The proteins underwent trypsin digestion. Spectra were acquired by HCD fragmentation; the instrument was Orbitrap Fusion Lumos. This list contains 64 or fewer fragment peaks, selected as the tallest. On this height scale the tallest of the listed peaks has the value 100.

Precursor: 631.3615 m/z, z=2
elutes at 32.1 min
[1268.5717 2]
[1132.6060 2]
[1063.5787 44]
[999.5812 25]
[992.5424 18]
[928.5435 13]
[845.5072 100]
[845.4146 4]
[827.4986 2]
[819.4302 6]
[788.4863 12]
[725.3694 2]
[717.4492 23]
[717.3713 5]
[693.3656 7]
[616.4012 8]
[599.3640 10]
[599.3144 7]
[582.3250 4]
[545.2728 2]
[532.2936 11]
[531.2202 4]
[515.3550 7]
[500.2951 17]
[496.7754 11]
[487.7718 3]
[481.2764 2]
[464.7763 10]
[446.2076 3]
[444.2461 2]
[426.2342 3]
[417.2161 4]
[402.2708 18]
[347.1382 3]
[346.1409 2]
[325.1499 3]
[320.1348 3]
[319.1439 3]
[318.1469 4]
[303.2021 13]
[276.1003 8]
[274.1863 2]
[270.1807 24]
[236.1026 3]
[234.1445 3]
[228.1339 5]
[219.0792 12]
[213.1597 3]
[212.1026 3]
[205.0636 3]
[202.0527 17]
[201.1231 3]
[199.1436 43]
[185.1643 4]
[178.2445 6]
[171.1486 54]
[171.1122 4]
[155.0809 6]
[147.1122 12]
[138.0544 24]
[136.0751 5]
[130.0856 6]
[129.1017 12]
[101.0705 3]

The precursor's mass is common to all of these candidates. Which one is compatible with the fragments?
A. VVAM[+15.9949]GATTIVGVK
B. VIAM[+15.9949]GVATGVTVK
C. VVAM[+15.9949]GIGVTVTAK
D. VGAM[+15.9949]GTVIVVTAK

VVAM[+15.9949]GATTIVGVK (A). Matched fragment ions of the b and y series: 16 for A, 2 for B, 10 for C and 2 for D.

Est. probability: 99%
Peak assignments: 129.1017 y1-18; 130.0856 y1-17; 147.1122 y1; 171.1122 int(VA); 171.1486 a2; 185.1643 int(IV-28); 199.1436 b2; 205.0636 int(M[+15.9949]G); 213.1597 int(IV); 219.0792 int(AM[+15.9949]); 270.1807 b3; 276.1003 int(AM[+15.9949]G); 303.2021 y3; 318.1469 int(VAM[+15.9949]); 347.1382 int(AM[+15.9949]GA); 402.2708 y4; 417.2161 b4; 464.7763 y10-64(2+); 481.2764 b6-64; 487.7718 y10-18(2+); 496.7754 y10(2+); 500.2951 y11-64(2+); 515.3550 y5; 532.2936 y11(2+); 545.2728 b6; 582.3250 b7-64; 599.3640 p-64(2+); 616.4012 y6; 717.4492 y7; 788.4863 y8; 827.4986 y9-18; 845.5072 y9; 928.5435 y10-64; 992.5424 y10; 999.5812 y11-64; 1063.5787 y11